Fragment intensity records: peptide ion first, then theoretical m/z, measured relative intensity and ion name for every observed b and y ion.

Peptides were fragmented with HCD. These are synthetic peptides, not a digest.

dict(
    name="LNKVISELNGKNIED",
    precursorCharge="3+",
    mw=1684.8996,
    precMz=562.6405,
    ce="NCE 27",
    mz=np.array([134.04, 784.46, 675.33, 789.37, 655.88, 568.38, 712.42, 455.30, 776.94, 228.13, 392.73, 897.54, 263.09, 516.25, 356.23, 506.30, 902.46, 618.31, 729.89, 786.92, 395.19, 449.27]),
    y=np.array([1000, 684, 597, 526, 386, 351, 351, 228, 228, 175, 140, 140, 123, 123, 105, 105, 88, 70, 70, 70, 53, 53]),
    ion=["y1", "b7", "y6", "y7", "b12++", "b5", "b13++", "b4", "b14++", "b2", "b7++", "b8", "y2", "y9++", "b3", "b9++", "y8", "y5", "y13++", "y14++", "y7++", "b8++"]
)

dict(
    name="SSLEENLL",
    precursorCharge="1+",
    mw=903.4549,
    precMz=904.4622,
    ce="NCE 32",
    mz=np.array([417.20, 773.37, 546.24, 660.28, 288.16, 175.07, 245.19, 359.23]),
    y=np.array([1000, 950, 600, 533, 500, 250, 233, 67]),
    ion=["b4", "b7", "b5", "b6", "b3", "b2", "y2", "y3"]
)

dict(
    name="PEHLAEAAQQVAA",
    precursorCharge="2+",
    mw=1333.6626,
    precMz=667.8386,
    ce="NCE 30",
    mz=np.array([538.26, 474.23, 947.46, 819.40, 748.36, 1075.52, 587.80, 677.33, 410.20, 161.09, 374.68, 477.25, 548.28, 260.16, 339.17, 1174.59, 364.16, 388.22, 623.31]),
    y=np.array([1000, 530, 460, 410, 340, 300, 260, 250, 180, 120, 110, 100, 100, 90, 70, 60, 50, 50, 40]),
    ion=["b10++", "b9++", "b9", "b8", "b7", "b10", "b11++", "b6", "b8++", "y2", "b7++", "b4", "b5", "y3", "b6++", "b11", "b3", "y4", "b12++"]
)

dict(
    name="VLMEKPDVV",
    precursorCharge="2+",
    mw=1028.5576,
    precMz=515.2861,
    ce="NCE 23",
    mz=np.array([817.41, 213.16, 686.37, 912.49, 930.50, 409.21, 118.09, 557.33, 429.23, 465.75, 813.42, 456.75, 344.20, 407.21, 473.24]),
    y=np.array([1000, 460, 180, 130, 120, 100, 90, 70, 60, 60, 60, 40, 30, 20, 20]),
    ion=["y7", "b2", "y6", "b8", "y8", "y7++", "y1", "y5", "y4", "y8++", "b7", "b8++", "b3", "b7++", "b4"]
)

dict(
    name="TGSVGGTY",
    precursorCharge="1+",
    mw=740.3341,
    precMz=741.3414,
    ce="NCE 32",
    mz=np.array([246.11, 159.08, 283.13, 182.08, 496.24, 402.20, 560.27, 345.18, 397.17, 340.15, 459.22, 583.27]),
    y=np.array([1000, 315, 281, 202, 191, 169, 146, 135, 112, 101, 67, 34]),
    ion=["b3", "b2", "y2", "y1", "y5", "b5", "b7", "b4", "y4", "y3", "b6", "y6"]
)

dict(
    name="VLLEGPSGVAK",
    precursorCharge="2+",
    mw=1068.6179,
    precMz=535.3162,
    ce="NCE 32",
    mz=np.array([213.16, 615.35, 857.47, 744.39, 558.32, 326.24, 970.56, 218.15, 374.24, 429.24, 147.11, 317.22, 455.29, 461.27]),
    y=np.array([1000, 870, 810, 590, 200, 110, 80, 70, 60, 50, 30, 30, 20, 20]),
    ion=["b2", "y7", "y9", "y8", "y6", "b3", "y10", "y2", "y4", "y9++", "y1", "y3", "b4", "y5"]
)

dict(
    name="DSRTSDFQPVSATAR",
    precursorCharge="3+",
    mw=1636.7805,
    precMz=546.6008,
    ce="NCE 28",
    mz=np.array([701.39, 505.27, 662.27, 351.20, 937.40, 809.34, 405.17, 604.34, 469.20, 418.24, 547.25, 331.64, 347.20, 517.73, 175.12, 359.17, 203.07, 246.16]),
    y=np.array([1000, 560, 470, 410, 290, 260, 150, 130, 100, 80, 70, 40, 40, 40, 30, 20, 10, 10]),
    ion=["y7", "y5", "b6", "y7++", "b8", "b7", "b7++", "y6", "b8++", "y4", "b5", "b6++", "y3", "b9++", "y1", "b3", "b2", "y2"]
)

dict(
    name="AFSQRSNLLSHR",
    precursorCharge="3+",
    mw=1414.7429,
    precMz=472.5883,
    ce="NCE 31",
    mz=np.array([599.33, 399.21, 672.86, 512.29, 175.12, 555.81, 219.11, 791.38, 904.46, 491.78, 312.18, 625.38, 826.45]),
    y=np.array([1000, 230, 160, 140, 100, 100, 60, 50, 50, 40, 30, 30, 20]),
    ion=["y10++", "y3", "y11++", "y4", "y1", "y9++", "b2", "b7", "b8", "y8++", "y2", "y5", "y7"]
)

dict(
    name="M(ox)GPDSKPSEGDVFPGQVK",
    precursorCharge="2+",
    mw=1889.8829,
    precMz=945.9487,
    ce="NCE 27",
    mz=np.array([1259.63, 528.31, 1363.58, 632.27, 417.14, 675.38, 504.18, 843.92, 737.88, 774.45, 1474.75, 1216.52, 872.90, 1117.45, 246.18, 1387.72, 872.43, 205.06, 630.32, 945.40, 147.11, 302.12, 431.26, 682.30, 694.36, 823.36, 1162.57, 374.24, 559.23, 608.76, 759.33, 1075.54, 1460.64, 1645.72, 889.48]),
    y=np.array([1000, 850, 350, 260, 230, 180, 160, 150, 140, 130, 120, 90, 80, 80, 60, 60, 50, 40, 40, 40, 30, 30, 30, 30, 30, 30, 30, 20, 20, 20, 20, 20, 20, 20, 10]),
    ion=["y12", "y5", "b13", "b6", "b4", "y6", "b5", "y16++", "y14++", "y7", "y14", "b12", "b17++", "b11", "y2", "y13", "y17++", "b2", "y12++", "b9", "y1", "b3", "y4", "b13++", "y13++", "b16++", "y11", "y3", "b11++", "b12++", "b15++", "y10", "b14", "b16", "y8"]
)

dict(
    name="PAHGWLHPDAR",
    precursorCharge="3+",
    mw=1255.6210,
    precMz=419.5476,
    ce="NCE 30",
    mz=np.array([246.16, 458.24, 229.62, 595.29, 544.77, 662.34, 951.48, 476.24, 361.18, 708.38, 298.15, 549.26, 175.12, 169.10, 894.46, 580.29, 400.20, 306.16, 354.69, 447.73, 799.40]),
    y=np.array([1000, 790, 290, 230, 190, 190, 190, 150, 130, 120, 110, 110, 100, 80, 80, 70, 50, 40, 30, 20, 20]),
    ion=["y2", "y4", "y4++", "y5", "y9++", "b6", "y8", "y8++", "y3", "y6", "y5++", "b5", "y1", "b2", "y7", "y10++", "b7++", "b3", "y6++", "y7++", "b7"]
)

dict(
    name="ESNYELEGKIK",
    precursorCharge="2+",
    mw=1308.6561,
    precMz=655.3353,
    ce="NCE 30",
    mz=np.array([816.48, 687.44, 574.36, 445.31, 979.55, 147.11, 547.30, 590.81, 260.20, 331.12, 1093.59, 217.08, 490.28, 494.19, 1163.56, 623.23, 388.29, 736.31, 865.36, 1180.62, 1050.47]),
    y=np.array([1000, 920, 590, 580, 500, 380, 350, 320, 280, 250, 240, 140, 140, 110, 80, 70, 60, 50, 40, 40, 30]),
    ion=["y7", "y6", "y5", "y4", "y8", "y1", "y9++", "y10++", "y2", "b3", "y9", "b2", "y8++", "b4", "b10", "b5", "y3", "b6", "b7", "y10", "b9"]
)

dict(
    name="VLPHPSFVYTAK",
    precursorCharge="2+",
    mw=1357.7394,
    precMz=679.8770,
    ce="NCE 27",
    mz=np.array([573.80, 912.48, 1146.59, 525.27, 447.27, 213.16, 630.34, 147.11, 1049.54, 218.15, 319.20, 482.26, 815.43]),
    y=np.array([1000, 580, 120, 110, 80, 70, 60, 30, 30, 20, 20, 20, 20]),
    ion=["y10++", "y8", "y10", "y9++", "b4", "b2", "y11++", "y1", "y9", "y2", "y3", "y4", "y7"]
)

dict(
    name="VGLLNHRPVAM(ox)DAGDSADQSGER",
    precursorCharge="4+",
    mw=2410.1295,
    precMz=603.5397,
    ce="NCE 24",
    mz=np.array([448.22, 825.41, 691.30, 781.89, 576.27, 361.18, 860.93, 660.35, 695.87, 918.44, 724.38, 550.61, 346.15, 762.34, 440.57, 288.64, 604.24, 464.25, 612.63, 684.33, 175.12, 521.60, 849.37, 425.19, 381.67, 602.83, 483.25, 1021.42, 304.16, 574.29, 790.47, 982.47, 224.61, 511.21, 529.32, 634.37, 964.40, 270.18]),
    y=np.array([1000, 840, 810, 800, 520, 480, 480, 430, 330, 330, 270, 230, 160, 150, 130, 110, 90, 80, 80, 80, 70, 70, 70, 60, 50, 50, 40, 40, 30, 30, 30, 30, 20, 20, 20, 20, 20, 10]),
    ion=["y4", "b16++", "y6", "b15++", "y5", "y3", "b17++", "b12++", "b13++", "b18++", "b14++", "b16+++", "y6++", "y7", "b12+++", "y5++", "y12++", "b13+++", "b18+++", "b20+++", "y1", "b15+++", "y8", "y8++", "y7++", "b11++", "b14+++", "y10", "y2", "b17+++", "b7", "b19++", "y4++", "y10++", "b10++", "b6", "y9", "b3"]
)